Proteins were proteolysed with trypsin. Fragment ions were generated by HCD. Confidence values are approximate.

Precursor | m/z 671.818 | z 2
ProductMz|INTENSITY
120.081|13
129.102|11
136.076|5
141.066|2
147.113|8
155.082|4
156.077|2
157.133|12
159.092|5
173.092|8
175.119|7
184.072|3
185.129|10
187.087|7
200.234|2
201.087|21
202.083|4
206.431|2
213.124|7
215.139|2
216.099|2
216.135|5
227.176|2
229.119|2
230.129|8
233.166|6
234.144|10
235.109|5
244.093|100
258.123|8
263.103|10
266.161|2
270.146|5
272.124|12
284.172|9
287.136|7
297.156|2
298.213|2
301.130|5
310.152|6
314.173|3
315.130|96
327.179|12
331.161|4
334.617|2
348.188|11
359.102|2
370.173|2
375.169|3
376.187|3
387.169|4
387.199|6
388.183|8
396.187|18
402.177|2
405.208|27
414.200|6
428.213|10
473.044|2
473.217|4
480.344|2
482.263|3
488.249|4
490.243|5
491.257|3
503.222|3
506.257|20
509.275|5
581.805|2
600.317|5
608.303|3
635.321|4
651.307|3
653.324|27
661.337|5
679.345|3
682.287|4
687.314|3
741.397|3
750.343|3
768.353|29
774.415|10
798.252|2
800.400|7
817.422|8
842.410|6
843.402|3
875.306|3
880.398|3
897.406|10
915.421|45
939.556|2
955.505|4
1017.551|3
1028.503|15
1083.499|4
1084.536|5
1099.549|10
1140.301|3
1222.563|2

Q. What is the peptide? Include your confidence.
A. [Carbamyl]-AEALFDFTGNSK
Assignment confidence: 99%

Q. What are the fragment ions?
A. 147.113 is y1 | 234.144 is y2 | 348.188 is y3 | 405.208 is y4 | 506.257 is y5 | 653.324 is y6 | 768.353 is y7 | 915.421 is y8 | 1028.503 is y9 | 1099.549 is y10 | 244.093 is b2 | 315.130 is b3 | 428.213 is b4 | 129.102 is y1-H2O | 216.135 is y2-H2O | 331.161 is y3-NH3 | 387.199 is y4-H2O | 388.183 is y4-NH3 | 488.249 is y5-H2O | 635.321 is y6-H2O | 750.343 is y7-H2O | 897.406 is y8-H2O | 216.099 is a2 | 287.136 is a3 | 157.133 is internal-AL-CO | 173.092 is internal-EA-CO | 184.072 is internal-NS-H2O | 185.129 is internal-AL | 201.087 is internal-EA | 202.083 is internal-NS | 235.109 is internal-FD-CO | 263.103 is internal-FD | 314.173 is internal-EAL | 376.187 is internal-LFD | 120.081 is Imm-F

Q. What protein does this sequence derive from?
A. Neutrophil cytosol factor 4 (NCF4, Q15080), residues 175 to 186.

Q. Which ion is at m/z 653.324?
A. Identity of m/z 653.324: y6 - the last 6 residues (FTGNSK), charge 1+.

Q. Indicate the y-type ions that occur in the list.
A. y1, y2, y3, y4, y5, y6, y7, y8, y9 and y10.